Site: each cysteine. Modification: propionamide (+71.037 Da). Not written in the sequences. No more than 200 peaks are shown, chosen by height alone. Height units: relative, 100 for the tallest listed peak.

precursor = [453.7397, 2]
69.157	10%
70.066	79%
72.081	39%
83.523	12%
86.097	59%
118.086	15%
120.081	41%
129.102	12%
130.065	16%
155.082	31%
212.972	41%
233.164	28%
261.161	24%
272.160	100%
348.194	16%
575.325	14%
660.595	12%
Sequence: FLSWTPGV, 0.90
Formula: C45H63N9O11
Precursor mass error: +0.2 ppm
Bonds covered: 4 of 7
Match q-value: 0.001
Species: Bos taurus
Measured neutral mass: 905.465 Da
Explained peaks: y1 118.086 | y3 272.160 | b2 261.161 | b3 348.194 | a2 233.164 | int. PG 155.082 | imm(P) 70.066 | imm(V) 72.081 | imm(L/I) 86.097 | imm(F) 120.081

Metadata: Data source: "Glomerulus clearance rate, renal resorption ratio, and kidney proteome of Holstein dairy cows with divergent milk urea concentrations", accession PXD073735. The sample was sourced from Bos taurus. Recorded for this sample: strain: German Holstein; material: kidney cortex and medulla; medium: total mixed ration, 15% crude protein. The digest was prepared with trypsin. MS/MS acquired on Q Exactive HF.